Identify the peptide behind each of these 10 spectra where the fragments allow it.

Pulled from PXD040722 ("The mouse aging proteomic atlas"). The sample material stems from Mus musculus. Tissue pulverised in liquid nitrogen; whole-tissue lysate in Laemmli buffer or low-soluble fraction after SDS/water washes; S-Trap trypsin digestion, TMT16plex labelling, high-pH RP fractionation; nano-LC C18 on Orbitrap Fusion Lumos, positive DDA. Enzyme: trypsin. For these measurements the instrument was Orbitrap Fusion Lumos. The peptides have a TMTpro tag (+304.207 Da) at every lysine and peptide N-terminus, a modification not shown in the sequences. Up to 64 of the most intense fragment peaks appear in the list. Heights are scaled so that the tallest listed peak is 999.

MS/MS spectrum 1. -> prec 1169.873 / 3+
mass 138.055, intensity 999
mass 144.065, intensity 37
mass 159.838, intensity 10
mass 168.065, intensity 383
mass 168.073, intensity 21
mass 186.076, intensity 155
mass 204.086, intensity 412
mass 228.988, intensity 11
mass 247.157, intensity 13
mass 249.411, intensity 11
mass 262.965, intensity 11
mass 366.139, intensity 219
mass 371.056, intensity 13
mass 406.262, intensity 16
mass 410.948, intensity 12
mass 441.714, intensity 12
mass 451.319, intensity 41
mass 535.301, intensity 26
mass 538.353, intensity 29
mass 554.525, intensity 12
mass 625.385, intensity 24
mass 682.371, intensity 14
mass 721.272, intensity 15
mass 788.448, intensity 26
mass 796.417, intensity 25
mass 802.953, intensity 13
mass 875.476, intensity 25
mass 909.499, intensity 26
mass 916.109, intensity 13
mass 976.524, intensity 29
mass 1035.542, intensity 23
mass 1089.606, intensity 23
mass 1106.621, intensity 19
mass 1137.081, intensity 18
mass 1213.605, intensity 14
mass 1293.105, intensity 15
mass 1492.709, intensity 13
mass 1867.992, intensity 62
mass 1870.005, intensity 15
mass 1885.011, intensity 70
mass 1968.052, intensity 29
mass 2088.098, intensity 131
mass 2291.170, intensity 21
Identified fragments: y1 +K = 451.319, y2 +S = 538.353, y3 +S = 625.385, y4 +Y = 788.448, y5 +S = 875.476, y6 +T = 976.524, y7 +L = 1089.606, b1 +T = 406.262, b2 +E = 535.301, b3 +F = 682.371, b4 +N = 796.417, b5 +L = 909.499, ox HexNAc fragment = 138.055, ox HexNAc fragment = 144.065, ox HexNAc-2H2O = 168.065, ox HexNAc-H2O = 186.076, ox HexNAc = 204.086, ox HexHexNAc = 366.139, Y0 = 1885.011, Y1 = 2088.098, Y2 = 2291.170
Sequence: TEFN(+1622.58)LTSYSSK - probable
Observed mass: 3506.597 Da

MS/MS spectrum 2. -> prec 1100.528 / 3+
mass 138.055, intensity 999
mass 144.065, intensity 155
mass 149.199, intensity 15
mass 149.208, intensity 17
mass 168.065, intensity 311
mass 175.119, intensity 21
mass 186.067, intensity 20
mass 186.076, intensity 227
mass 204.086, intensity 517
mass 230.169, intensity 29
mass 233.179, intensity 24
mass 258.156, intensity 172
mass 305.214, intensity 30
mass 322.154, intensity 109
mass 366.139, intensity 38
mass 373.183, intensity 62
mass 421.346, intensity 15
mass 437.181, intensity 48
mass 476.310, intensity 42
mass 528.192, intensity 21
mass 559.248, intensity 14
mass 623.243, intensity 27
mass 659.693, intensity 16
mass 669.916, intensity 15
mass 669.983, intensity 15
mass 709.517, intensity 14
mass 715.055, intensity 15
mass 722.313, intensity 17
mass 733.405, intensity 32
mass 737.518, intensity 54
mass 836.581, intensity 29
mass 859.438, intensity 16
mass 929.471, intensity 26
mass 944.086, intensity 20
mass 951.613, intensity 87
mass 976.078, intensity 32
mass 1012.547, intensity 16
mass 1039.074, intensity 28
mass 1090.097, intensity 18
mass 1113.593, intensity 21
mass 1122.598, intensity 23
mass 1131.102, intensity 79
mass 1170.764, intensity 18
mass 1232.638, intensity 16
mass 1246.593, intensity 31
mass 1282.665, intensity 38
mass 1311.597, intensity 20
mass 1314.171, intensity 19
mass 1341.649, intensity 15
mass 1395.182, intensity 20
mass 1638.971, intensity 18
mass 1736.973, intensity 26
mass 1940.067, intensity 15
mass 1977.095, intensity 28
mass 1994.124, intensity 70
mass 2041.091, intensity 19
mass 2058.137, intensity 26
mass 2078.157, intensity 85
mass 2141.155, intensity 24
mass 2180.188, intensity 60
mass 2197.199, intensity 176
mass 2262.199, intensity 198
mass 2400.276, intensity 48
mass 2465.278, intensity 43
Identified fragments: y1 +R = 175.119, y2 +M(+15.99) = 322.154, y3 +D = 437.181, y5 +AD = 623.243, y6 +V = 722.313, b1 +K = 737.518, b2 +V = 836.581, b3 +D = 951.613, b3++ = 476.310, b11 = 1736.973, y2-CH4SO = 258.156, y3-CH4SO = 373.183, y5-CH4SO = 559.248, y9-CH4SO = 929.471, a1 = 709.517, ox HexNAc fragment = 138.055, ox HexNAc fragment = 144.065, ox HexNAc-2H2O = 168.065, ox HexNAc-H2O = 186.076, ox HexNAc = 204.086, ox HexHexNAc = 366.139, ox Hex2HexNAc = 528.192, Y1++ = 1131.102, Y2++ = 1232.638, intact tag = 305.214
Sequence: KVDNASLVADDM(+15.99)R with an N-glycan of about 1241 Da, composition not settled - probable
Observed mass: 3298.562 Da

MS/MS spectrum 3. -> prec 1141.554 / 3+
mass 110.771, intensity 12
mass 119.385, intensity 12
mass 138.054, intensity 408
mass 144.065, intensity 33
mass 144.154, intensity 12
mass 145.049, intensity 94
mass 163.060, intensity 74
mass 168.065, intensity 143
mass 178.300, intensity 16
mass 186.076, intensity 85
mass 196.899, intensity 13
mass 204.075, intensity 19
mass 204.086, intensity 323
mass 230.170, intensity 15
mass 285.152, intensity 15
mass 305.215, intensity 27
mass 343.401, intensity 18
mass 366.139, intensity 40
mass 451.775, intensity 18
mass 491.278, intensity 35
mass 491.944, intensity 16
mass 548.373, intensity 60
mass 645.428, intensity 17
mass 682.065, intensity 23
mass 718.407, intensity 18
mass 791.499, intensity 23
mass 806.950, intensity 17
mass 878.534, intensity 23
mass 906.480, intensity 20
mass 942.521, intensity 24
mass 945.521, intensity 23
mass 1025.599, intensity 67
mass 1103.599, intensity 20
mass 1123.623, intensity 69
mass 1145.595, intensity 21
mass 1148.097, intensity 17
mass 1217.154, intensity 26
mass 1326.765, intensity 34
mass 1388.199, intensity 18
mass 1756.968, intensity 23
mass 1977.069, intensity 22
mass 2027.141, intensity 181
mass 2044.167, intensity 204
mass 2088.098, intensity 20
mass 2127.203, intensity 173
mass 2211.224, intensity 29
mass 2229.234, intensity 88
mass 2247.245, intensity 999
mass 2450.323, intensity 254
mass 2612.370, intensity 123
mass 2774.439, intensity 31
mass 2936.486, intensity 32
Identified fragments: y2 +PK = 548.373, y4 +SR = 791.499, y5 +S = 878.534, y6 +F = 1025.599, y9 +STL = 1326.765, b2 +GE = 491.278, b4 +LN = 718.407, b6 +ST = 906.480, ox HexNAc fragment = 138.054, ox HexNAc fragment = 144.065, ox HexNAc-2H2O = 168.065, ox HexNAc-H2O = 186.076, ox HexNAc = 204.086, ox HexHexNAc = 366.139, Y0+++ = 682.065, Y0 = 2044.167, Y1 = 2247.245, Y2 = 2450.323, Y3 = 2612.370, Y4 = 2774.439, Y5 = 2936.486, intact tag = 305.215
Sequence: GELN(+1378.48)STLFSSRPK - probable
Observed mass: 3421.640 Da

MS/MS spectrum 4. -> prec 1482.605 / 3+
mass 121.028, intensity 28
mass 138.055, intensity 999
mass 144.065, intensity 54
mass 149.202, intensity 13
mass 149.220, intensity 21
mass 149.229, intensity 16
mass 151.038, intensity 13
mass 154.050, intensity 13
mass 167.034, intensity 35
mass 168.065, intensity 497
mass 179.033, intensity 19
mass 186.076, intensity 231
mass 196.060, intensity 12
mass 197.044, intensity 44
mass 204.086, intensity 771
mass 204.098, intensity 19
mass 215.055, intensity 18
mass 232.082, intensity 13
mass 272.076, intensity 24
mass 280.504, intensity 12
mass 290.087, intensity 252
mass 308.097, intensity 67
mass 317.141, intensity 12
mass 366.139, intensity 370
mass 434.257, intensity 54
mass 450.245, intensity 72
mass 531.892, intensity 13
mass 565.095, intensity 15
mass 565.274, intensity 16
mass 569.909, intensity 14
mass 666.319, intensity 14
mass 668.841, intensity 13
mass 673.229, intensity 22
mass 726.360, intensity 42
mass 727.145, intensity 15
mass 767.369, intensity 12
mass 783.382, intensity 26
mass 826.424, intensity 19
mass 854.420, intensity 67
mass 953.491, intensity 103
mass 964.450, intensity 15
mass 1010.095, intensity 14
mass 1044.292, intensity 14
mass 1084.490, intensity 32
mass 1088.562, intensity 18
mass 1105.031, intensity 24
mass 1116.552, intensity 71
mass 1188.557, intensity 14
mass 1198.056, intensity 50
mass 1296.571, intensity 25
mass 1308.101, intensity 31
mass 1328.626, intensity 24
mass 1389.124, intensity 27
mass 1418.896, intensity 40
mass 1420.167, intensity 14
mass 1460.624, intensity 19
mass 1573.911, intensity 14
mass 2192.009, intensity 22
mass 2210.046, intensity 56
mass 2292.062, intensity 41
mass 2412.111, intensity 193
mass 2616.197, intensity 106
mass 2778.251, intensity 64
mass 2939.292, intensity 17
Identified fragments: y3 +FQR = 450.245, y4 +D = 565.274, y5 +T = 666.319, y6 +T = 767.369, b1 +E = 434.257, b3 +YE = 726.360, b4 +G = 783.382, b5 +A = 854.420, b6 +V = 953.491, b7 +Y = 1116.552, b9 +PD = 1328.626, a5 = 826.424, a7 = 1088.562, ox HexNAc fragment = 138.055, ox HexNAc fragment = 144.065, ox HexNAc-2H2O = 168.065, ox HexNAc-H2O = 186.076, ox HexNAc = 204.086, ox NeuGc-H2O = 290.087, ox NeuGc = 308.097, ox HexHexNAc = 366.139, Y0++ = 1105.031, Y2++ = 1308.101, Y3++ = 1389.124, Y1 = 2412.111, Y4 = 2939.292
Sequence: EYEGAVYPDN(+2236.76)TTDFQR - probable
Observed mass: 4444.793 Da

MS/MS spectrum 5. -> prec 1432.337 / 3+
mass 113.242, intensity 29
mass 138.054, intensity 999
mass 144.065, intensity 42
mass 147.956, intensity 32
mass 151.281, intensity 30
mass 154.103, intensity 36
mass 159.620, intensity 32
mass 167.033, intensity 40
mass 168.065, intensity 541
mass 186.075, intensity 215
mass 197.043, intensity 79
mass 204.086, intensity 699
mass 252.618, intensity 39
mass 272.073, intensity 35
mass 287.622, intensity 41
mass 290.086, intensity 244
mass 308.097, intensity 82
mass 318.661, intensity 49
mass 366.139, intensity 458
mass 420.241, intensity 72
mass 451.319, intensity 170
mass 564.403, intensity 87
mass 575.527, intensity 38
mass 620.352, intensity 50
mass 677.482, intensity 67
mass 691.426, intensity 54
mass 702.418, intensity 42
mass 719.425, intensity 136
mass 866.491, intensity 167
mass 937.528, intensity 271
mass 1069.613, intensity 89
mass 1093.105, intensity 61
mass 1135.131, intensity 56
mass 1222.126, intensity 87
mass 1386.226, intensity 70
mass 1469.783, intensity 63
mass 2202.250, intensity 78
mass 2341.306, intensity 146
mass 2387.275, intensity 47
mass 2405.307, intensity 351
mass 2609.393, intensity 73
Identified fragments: none made
Sequence: unidentified
Observed mass: 4293.989 Da

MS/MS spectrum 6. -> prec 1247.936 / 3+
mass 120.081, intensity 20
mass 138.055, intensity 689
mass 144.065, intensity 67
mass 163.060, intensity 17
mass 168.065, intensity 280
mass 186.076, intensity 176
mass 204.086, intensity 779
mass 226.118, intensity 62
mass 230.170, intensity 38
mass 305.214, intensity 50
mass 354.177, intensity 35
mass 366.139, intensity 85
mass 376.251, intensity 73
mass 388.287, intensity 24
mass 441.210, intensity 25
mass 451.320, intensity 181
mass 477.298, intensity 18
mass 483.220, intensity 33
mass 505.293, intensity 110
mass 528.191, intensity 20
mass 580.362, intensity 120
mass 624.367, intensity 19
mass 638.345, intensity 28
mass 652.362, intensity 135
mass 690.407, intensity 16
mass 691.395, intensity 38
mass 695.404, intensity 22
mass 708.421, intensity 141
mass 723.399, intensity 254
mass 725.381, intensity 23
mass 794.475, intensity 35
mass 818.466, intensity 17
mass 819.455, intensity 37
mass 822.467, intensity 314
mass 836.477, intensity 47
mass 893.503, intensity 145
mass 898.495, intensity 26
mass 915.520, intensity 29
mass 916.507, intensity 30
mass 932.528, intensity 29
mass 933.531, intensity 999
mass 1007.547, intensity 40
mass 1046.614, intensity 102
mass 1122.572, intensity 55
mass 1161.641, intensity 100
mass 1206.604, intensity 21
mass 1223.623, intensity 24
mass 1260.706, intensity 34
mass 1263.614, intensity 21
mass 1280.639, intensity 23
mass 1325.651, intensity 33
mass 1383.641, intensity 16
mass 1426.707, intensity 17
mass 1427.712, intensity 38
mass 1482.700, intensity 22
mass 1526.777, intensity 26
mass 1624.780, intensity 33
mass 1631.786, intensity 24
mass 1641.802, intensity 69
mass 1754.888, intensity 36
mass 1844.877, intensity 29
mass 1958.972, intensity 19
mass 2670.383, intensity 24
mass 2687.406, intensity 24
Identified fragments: none made
Sequence: unassigned
Observed mass: 3740.786 Da

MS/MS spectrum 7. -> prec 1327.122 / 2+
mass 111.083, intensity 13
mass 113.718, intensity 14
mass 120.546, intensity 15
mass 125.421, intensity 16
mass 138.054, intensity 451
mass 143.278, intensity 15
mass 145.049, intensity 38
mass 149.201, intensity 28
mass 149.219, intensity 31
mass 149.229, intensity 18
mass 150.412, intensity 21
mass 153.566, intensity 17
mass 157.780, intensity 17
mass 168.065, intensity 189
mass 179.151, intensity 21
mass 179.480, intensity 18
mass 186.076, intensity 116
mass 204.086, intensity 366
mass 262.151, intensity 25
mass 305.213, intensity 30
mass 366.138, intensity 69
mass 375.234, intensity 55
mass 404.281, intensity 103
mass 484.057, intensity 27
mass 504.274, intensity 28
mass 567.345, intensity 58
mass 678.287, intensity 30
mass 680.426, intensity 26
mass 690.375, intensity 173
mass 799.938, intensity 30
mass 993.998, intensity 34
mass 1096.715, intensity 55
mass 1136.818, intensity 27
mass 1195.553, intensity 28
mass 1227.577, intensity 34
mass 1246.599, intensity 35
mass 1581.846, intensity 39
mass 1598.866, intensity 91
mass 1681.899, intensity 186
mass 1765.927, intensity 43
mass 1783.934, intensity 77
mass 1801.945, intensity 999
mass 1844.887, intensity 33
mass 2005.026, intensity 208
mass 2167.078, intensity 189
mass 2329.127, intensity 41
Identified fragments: y2 +SR = 262.151, y3 +L = 375.234, y4 +E = 504.274, y6 +SV = 690.375, b1 +V = 404.281, b2 +Y = 567.345, b3 +I = 680.426, ox HexNAc fragment = 138.054, ox HexNAc-2H2O = 168.065, ox HexNAc-H2O = 186.076, ox HexNAc = 204.086, ox HexHexNAc = 366.138, Y0++ = 799.938, Y0 = 1598.866, Y1 = 1801.945, Y2 = 2005.026, Y3 = 2167.078, Y4 = 2329.127, intact tag = 305.213
Sequence: VYIN(+1054.37)DSVELSR - probable
Observed mass: 2652.229 Da

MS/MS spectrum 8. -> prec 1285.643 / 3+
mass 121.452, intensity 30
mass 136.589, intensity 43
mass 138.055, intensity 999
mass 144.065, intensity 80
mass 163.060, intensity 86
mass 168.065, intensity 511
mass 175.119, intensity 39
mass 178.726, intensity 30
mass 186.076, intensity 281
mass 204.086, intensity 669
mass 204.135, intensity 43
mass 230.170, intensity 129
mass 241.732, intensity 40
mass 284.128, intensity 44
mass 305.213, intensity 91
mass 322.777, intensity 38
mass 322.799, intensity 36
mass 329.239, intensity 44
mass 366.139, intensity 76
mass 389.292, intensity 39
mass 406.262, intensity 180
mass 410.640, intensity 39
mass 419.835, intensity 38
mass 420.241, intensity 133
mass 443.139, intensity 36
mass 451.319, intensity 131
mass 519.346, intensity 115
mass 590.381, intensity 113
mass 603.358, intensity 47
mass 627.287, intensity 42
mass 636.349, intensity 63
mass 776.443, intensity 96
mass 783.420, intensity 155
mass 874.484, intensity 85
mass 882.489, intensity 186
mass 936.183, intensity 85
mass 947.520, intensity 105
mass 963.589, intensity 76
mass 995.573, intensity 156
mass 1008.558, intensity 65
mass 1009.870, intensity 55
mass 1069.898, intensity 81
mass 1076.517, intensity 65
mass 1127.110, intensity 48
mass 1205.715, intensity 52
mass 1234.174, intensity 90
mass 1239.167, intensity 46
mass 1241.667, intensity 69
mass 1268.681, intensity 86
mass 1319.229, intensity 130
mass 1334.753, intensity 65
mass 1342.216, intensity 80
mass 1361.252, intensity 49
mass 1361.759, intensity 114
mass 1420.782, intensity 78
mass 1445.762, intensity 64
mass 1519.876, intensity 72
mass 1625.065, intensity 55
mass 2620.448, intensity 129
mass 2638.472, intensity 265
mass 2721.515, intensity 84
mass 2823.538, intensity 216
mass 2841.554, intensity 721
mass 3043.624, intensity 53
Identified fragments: y1 +K = 451.319, y5 = 963.589, y7 +IE = 1205.715, y7++ = 603.358, y8 +E = 1334.753, y12++ = 874.484, b1 +T = 406.262, b2 +L = 519.346, b3 +A = 590.381, b5 +GE = 776.443, ox HexNAc fragment = 138.055, ox HexNAc fragment = 144.065, ox HexNAc-2H2O = 168.065, ox HexNAc-H2O = 186.076, ox HexNAc = 204.086, ox HexHexNAc = 366.139, Y1+++ = 947.520, Y0++ = 1319.229, Y1++ = 1420.782, Y2 = 3043.624, intact tag = 305.213
Sequence: TLAGEN(+1216.42)QTALEIEELNRK via the M+1 peak - probable
Observed mass: 3853.907 Da (M+1 peak)

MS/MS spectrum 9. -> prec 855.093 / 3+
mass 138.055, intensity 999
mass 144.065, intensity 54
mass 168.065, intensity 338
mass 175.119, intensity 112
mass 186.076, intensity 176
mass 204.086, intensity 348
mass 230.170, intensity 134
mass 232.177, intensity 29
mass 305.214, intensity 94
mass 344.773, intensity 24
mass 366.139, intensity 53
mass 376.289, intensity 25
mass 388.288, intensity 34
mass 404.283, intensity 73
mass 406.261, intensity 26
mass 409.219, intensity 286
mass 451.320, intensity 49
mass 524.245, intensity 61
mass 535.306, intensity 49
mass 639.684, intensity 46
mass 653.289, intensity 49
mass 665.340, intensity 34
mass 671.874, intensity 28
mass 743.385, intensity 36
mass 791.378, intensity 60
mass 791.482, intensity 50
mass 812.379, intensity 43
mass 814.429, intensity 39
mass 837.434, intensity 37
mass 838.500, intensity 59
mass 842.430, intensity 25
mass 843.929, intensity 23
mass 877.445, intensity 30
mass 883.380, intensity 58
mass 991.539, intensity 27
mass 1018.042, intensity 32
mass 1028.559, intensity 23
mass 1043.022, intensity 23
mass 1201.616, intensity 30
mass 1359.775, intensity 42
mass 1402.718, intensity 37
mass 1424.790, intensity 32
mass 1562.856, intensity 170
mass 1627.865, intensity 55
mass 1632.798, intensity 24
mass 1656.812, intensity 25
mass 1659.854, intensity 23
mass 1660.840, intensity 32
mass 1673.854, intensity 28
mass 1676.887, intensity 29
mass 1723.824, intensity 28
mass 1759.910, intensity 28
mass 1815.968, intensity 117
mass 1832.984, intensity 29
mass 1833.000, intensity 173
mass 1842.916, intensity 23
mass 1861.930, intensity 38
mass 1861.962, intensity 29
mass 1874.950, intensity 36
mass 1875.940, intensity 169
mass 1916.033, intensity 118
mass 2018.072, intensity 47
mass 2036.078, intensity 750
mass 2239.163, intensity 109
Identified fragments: y1 +R = 175.119, y3 +YA = 409.219, y4 +D = 524.245, y5 +E = 653.289, y7 +TE = 883.380, b1 +V = 404.283, b7 = 1424.790, a1 = 376.289, ox HexNAc fragment = 138.055, ox HexNAc fragment = 144.065, ox HexNAc-2H2O = 168.065, ox HexNAc-H2O = 186.076, ox HexNAc = 204.086, ox HexHexNAc = 366.139, Y0 = 1833.000, Y1 = 2036.078, Y2 = 2239.163, intact tag = 305.214
Sequence: VN(+730.26)KTEEDYAR - probable
Observed mass: 2562.257 Da

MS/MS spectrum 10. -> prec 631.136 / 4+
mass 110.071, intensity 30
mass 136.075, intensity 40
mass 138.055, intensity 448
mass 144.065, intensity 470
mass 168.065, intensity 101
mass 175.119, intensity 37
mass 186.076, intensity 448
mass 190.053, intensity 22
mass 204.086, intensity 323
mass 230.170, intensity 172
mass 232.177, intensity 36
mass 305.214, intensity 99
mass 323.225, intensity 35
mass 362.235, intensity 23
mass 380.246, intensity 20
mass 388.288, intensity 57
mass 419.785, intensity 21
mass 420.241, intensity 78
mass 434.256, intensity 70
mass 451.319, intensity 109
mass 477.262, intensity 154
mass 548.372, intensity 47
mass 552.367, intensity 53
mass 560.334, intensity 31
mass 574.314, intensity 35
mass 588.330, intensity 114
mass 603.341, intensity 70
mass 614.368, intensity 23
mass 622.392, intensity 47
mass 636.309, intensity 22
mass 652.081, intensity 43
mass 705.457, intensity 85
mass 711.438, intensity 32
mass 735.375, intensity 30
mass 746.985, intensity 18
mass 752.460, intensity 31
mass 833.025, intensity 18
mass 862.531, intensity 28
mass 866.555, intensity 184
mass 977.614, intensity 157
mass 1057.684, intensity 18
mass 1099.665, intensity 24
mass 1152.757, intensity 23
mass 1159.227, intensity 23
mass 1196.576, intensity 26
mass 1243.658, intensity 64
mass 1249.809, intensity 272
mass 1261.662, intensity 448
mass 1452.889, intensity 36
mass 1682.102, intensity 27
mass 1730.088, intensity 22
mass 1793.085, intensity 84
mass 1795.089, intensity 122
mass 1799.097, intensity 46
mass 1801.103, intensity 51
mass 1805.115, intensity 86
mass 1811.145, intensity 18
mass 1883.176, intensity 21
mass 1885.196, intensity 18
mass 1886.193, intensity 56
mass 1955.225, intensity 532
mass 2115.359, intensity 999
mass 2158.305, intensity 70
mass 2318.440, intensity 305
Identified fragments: y1 +K = 451.319, y2 +T = 552.367, y5 +PKA = 1152.757, y6 +P = 1249.809, y7 +K = 1682.102, b1 +E = 434.256, b2 +K = 866.555, b5++ +PPK = 746.985, b7++ +AT = 833.025, ox HexNAc fragment = 138.055, ox HexNAc fragment = 144.065, ox HexNAc-2H2O = 168.065, ox HexNAc-H2O = 186.076, ox HexNAc = 204.086, Y0 = 2115.359, Y1 = 2318.440, intact tag = 305.214
Sequence: EKPPKAT(+406.16)K - probable
Observed mass: 2520.515 Da